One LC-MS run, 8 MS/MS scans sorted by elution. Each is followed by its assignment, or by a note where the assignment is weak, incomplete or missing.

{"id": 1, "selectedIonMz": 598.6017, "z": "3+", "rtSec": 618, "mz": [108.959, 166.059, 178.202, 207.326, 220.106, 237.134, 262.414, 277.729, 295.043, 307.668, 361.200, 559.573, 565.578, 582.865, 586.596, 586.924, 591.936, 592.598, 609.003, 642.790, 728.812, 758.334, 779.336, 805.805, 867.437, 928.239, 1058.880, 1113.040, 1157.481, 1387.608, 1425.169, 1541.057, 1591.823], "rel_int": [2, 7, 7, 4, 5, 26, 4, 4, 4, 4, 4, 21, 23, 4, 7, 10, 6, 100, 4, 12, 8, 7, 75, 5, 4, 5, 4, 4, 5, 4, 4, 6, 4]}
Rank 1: VHTGDKPYKC(cam)DEC(cam)GK
How sure: 0.60
Competing matches: none of these - 0.40
Identified fragments:
mz,ion
642.790,y10(2+)
728.812,y12(2+) +GD
779.336,y13(2+) +T
565.578,y14(3+) +H
237.134,b2 +VH
592.598,precursor-H2O(3+)

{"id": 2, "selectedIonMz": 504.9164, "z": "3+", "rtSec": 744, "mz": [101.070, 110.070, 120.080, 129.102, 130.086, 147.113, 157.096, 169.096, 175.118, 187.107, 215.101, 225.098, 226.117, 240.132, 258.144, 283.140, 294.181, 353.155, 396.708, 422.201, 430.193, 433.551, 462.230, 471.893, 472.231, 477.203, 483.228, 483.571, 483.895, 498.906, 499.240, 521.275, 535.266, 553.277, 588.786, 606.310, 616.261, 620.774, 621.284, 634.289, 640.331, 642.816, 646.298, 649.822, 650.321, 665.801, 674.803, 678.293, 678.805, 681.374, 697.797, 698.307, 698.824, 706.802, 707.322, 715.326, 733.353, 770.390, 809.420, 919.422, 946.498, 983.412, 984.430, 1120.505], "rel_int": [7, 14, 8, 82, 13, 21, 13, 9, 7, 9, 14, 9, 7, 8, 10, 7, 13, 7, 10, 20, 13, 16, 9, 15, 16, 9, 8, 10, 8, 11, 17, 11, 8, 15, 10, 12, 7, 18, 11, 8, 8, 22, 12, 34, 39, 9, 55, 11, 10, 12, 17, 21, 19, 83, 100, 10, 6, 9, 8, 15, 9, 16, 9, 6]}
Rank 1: VDSHQHQKMQFK
How sure: 0.99
Competing matches: none in contention
Molecular formula: C65H101N21O19S
Monoisotopic mass: 1511.7303 Da
Identified fragments:
mz,ion
147.113,y1 +K
294.181,y2 +F
553.277,y4 +MQ
681.374,y5 +K
809.420,y6 +Q
946.498,y7 +H
606.310,y9(2+) +HQ
649.822,y10(2+) +S
433.551,y10(3+)
471.893,y11(3+) +D
215.101,b2 +VD
129.102,y1-H2O
130.086,y1-NH3
535.266,y4-H2O
396.708,y6-NH3(2+)
698.824,y11-NH3(2+)
472.231,b8-NH3(2+)
674.803,b11-H2O(2+)
187.107,a2
498.906,precursor-H2O(3+)
499.240,precursor-NH3(3+)
353.155,internal SHQ
101.070,immonium Q
110.070,immonium H
120.080,immonium F
650.321,y10(2+)+i

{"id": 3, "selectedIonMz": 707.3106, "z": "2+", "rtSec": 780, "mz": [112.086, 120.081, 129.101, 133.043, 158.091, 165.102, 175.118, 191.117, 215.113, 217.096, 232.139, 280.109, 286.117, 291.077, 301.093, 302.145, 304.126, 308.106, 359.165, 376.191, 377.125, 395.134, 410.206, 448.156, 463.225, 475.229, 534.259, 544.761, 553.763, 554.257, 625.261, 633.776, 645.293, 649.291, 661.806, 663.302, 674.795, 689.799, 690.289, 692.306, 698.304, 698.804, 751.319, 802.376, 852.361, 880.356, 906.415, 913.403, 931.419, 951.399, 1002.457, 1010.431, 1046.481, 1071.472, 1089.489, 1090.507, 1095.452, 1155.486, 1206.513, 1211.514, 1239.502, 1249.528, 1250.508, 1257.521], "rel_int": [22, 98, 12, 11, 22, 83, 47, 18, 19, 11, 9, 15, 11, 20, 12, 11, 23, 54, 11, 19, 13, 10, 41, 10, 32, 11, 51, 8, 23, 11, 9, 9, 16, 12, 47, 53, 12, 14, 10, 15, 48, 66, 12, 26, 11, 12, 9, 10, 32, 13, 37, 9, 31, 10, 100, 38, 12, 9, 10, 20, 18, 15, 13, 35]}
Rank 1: FC(cam)SAEREASGSGR
How sure: 0.99
Competing matches: none in contention
Molecular formula: C55H88N20O22S
Monoisotopic mass: 1412.6103 Da
Identified fragments:
mz,ion
175.118,y1 +R
232.139,y2 +G
376.191,y4 +GS
463.225,y5 +S
534.259,y6 +A
663.302,y7 +E
410.206,y8(2+) +R
553.763,y11(2+) +SAE
633.776,y12(2+) +C(cam)
308.106,b2 +FC(cam)
395.134,b3 +S
751.319,b6 +AER
880.356,b7 +E
951.399,b8 +A
1095.452,b10 +SG
1239.502,b12 +SG
158.091,y1-NH3
215.113,y2-NH3
302.145,y3-NH3
359.165,y4-NH3
645.293,y7-H2O
802.376,y8-NH3
931.419,y9-NH3
1002.457,y10-NH3
1089.489,y11-NH3
544.761,y11-H2O(2+)
1249.528,y12-NH3
625.261,y12-NH3(2+)
377.125,b3-H2O
448.156,b4-H2O
280.109,a2
852.361,a7
1211.514,a12
698.304,precursor-H2O(2+)
698.804,precursor-NH3(2+)
112.086,immonium R-NH3
120.081,immonium F
133.043,immonium C(cam)

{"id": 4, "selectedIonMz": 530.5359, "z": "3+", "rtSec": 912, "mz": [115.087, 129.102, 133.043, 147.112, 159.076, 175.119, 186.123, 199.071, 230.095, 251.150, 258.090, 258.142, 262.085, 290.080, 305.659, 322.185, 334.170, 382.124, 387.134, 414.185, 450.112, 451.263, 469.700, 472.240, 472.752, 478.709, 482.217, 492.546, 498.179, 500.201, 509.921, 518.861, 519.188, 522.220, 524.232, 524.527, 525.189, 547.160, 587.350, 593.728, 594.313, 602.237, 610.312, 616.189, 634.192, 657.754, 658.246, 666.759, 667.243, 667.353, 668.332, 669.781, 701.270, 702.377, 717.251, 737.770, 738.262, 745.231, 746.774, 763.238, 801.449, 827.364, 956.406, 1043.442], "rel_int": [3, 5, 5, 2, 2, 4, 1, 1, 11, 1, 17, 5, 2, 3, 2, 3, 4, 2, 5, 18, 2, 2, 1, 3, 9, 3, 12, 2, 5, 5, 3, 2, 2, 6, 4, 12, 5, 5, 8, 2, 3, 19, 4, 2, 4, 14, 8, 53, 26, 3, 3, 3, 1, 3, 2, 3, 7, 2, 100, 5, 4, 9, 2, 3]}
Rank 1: PC(cam)EC(cam)SEC(cam)GKC(cam)FR
How sure: 0.99
Competing matches: none in contention
Molecular formula: C61H96N20O22S4
Monoisotopic mass: 1588.5891 Da
Identified fragments:
mz,ion
175.119,y1 +R
322.185,y2 +F
482.217,y3 +C(cam)
610.312,y4 +K
305.659,y4(2+)
334.170,y5(2+) +G
827.364,y6 +C(cam)
414.185,y6(2+)
956.406,y7 +E
478.709,y7(2+)
1043.442,y8 +S
522.220,y8(2+)
602.237,y9(2+) +C(cam)
666.759,y10(2+) +E
746.774,y11(2+) +C(cam)
258.090,b2 +PC(cam)
387.134,b3 +E
547.160,b4 +C(cam)
634.192,b5 +S
763.238,b6 +E
469.700,y7-H2O(2+)
593.728,y9-NH3(2+)
657.754,y10-H2O(2+)
658.246,y10-NH3(2+)
737.770,y11-H2O(2+)
738.262,y11-NH3(2+)
616.189,b5-H2O
745.231,b6-H2O
230.095,a2
524.527,precursor-H2O(3+)
186.123,internal GK
262.085,internal C(cam)E-CO
290.080,internal C(cam)E
450.112,internal C(cam)EC(cam)
133.043,immonium C(cam)

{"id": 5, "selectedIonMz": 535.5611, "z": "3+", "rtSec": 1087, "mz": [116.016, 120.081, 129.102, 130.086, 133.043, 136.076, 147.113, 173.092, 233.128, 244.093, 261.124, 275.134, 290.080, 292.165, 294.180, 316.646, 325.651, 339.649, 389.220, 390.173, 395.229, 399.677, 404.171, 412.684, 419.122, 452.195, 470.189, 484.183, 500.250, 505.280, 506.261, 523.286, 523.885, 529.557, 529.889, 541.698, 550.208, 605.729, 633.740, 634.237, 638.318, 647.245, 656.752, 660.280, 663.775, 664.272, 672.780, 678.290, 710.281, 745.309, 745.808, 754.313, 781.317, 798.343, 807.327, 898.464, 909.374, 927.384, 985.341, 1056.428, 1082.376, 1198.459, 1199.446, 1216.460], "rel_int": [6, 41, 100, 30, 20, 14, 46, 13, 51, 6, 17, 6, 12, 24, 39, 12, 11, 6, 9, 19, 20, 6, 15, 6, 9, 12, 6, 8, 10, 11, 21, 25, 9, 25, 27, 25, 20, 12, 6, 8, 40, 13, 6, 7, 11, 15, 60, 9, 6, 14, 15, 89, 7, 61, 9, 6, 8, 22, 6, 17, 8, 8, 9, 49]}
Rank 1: PYKC(cam)EEC(cam)DQTFK
How sure: 0.99
Competing matches: none in contention
Molecular formula: C68H101N17O24S2
Monoisotopic mass: 1603.6647 Da
Identified fragments:
mz,ion
147.113,y1 +K
294.180,y2 +F
395.229,y3 +T
523.286,y4 +Q
638.318,y5 +D
798.343,y6 +C(cam)
399.677,y6(2+)
927.384,y7 +E
1056.428,y8 +E
1216.460,y9 +C(cam)
672.780,y10(2+) +K
754.313,y11(2+) +Y
261.124,b2 +PY
389.220,b3 +K
678.290,b5 +C(cam)E
339.649,b5(2+)
807.327,b6 +E
404.171,b6(2+)
484.183,b7(2+) +C(cam)
541.698,b8(2+) +D
605.729,b9(2+) +Q
129.102,y1-H2O
130.086,y1-NH3
505.280,y4-H2O
506.261,y4-NH3
781.317,y6-NH3
909.374,y7-H2O
1198.459,y9-H2O
663.775,y10-H2O(2+)
664.272,y10-NH3(2+)
745.309,y11-H2O(2+)
660.280,b5-H2O
647.245,b10-H2O(2+)
233.128,a2
529.557,precursor-H2O(3+)
529.889,precursor-NH3(3+)
244.093,internal DQ
290.080,internal C(cam)E
292.165,internal YK
419.122,internal C(cam)EE
452.195,internal YKC(cam)
120.081,immonium F
133.043,immonium C(cam)
136.076,immonium Y
745.808,y11-H2O(2+)+i

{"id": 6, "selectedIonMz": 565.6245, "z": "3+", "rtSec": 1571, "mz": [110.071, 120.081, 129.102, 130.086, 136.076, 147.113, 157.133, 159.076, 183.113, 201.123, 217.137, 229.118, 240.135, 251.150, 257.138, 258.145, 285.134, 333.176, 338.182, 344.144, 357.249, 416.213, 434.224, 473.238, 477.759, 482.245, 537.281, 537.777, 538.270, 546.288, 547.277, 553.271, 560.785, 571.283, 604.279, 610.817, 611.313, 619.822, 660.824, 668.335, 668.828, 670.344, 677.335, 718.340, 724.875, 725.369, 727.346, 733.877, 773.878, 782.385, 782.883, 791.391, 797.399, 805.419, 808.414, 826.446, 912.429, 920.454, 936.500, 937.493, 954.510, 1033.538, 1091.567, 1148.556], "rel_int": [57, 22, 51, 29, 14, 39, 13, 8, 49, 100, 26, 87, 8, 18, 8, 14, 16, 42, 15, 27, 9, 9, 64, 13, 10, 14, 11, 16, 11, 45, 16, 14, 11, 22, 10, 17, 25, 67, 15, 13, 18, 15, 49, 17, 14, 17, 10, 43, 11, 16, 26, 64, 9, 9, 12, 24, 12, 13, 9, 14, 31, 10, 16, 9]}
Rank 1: LDLDFHQRVHTGEK
How sure: 0.99
Competing matches: none in contention
Molecular formula: C74H115N23O23
Monoisotopic mass: 1693.8536 Da
Identified fragments:
mz,ion
147.113,y1 +K
333.176,y3 +GE
434.224,y4 +T
571.283,y5 +H
826.446,y7 +RV
954.510,y8 +Q
477.759,y8(2+)
1091.567,y9 +H
546.288,y9(2+)
619.822,y10(2+) +F
677.335,y11(2+) +D
733.877,y12(2+) +L
791.391,y13(2+) +D
229.118,b2 +LD
129.102,y1-H2O
130.086,y1-NH3
258.145,y2-H2O
416.213,y4-H2O
553.271,y5-H2O
936.500,y8-H2O
537.281,y9-H2O(2+)
537.777,y9-NH3(2+)
610.817,y10-H2O(2+)
611.313,y10-NH3(2+)
668.335,y11-H2O(2+)
668.828,y11-NH3(2+)
724.875,y12-H2O(2+)
725.369,y12-NH3(2+)
782.385,y13-H2O(2+)
782.883,y13-NH3(2+)
201.123,a2
159.076,internal TG
257.138,internal FH-CO
285.134,internal FH
338.182,internal VHT
344.144,internal DLD
110.071,immonium H
120.081,immonium F

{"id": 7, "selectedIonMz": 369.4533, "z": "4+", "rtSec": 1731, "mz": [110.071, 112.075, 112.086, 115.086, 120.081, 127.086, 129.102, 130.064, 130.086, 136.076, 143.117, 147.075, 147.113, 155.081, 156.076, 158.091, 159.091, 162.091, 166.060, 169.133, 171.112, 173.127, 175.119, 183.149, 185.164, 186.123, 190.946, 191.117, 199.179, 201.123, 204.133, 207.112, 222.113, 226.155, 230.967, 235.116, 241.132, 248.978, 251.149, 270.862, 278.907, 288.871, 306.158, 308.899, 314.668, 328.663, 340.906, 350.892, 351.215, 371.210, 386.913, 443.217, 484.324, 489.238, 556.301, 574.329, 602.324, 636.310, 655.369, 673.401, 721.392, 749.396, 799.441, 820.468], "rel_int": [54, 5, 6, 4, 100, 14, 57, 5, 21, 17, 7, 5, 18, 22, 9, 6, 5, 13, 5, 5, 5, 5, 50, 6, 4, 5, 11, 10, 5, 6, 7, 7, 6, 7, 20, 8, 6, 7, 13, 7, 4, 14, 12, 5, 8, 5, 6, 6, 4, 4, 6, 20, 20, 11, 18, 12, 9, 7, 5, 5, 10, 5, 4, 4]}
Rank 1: AFTRSSGLVLHMR
How sure: 0.90
Competing matches: none in contention
Molecular formula: C64H107N21O17S
Monoisotopic mass: 1473.7875 Da
Identified fragments:
mz,ion
175.119,y1 +R
306.158,y2 +M
443.217,y3 +H
222.113,y3(2+)
556.301,y4 +L
655.369,y5 +V
158.091,y1-NH3
191.117,a2
110.071,immonium H
112.086,immonium R-NH3
120.081,immonium F

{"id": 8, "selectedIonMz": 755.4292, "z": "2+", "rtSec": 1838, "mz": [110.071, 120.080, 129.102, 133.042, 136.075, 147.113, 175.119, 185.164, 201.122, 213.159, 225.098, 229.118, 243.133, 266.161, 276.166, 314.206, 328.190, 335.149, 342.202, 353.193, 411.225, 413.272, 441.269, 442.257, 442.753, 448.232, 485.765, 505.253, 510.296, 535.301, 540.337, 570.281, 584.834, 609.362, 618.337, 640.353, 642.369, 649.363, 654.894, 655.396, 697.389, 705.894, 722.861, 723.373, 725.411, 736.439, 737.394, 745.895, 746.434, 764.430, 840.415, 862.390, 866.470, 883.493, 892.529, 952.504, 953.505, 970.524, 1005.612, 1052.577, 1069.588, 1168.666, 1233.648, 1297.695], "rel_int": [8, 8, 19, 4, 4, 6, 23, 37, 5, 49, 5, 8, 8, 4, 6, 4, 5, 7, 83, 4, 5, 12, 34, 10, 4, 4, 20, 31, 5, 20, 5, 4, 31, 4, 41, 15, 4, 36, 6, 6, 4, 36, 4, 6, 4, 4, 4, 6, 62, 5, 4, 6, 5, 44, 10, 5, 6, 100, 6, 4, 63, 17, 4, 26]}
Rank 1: VLEVVSHKIGLC(cam)R
How sure: 0.99
Competing matches: none in contention
Molecular formula: C66H116N20O18S
Monoisotopic mass: 1508.8497 Da
Identified fragments:
mz,ion
175.119,y1 +R
335.149,y2 +C(cam)
448.232,y3 +L
505.253,y4 +G
618.337,y5 +I
746.434,y6 +K
883.493,y7 +H
970.524,y8 +S
485.765,y8(2+)
1069.588,y9 +V
535.301,y9(2+)
1168.666,y10 +V
584.834,y10(2+)
1297.695,y11 +E
649.363,y11(2+)
705.894,y12(2+) +L
213.159,b2 +VL
342.202,b3 +E
441.269,b4 +V
540.337,b5 +V
764.430,b7 +SH
892.529,b8 +K
1005.612,b9 +I
866.470,y7-NH3
952.504,y8-H2O
953.505,y8-NH3
1052.577,y9-NH3
640.353,y11-H2O(2+)
697.389,y12-NH3(2+)
609.362,b6-H2O
185.164,a2
314.206,a3
413.272,a4
736.439,a7
201.122,internal EV-CO
225.098,internal SH
229.118,internal EV
243.133,internal LE
266.161,internal HK
353.193,internal SHK
110.071,immonium H
133.042,immonium C(cam)

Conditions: Spectra were acquired by HCD fragmentation. Material: synthetic peptides.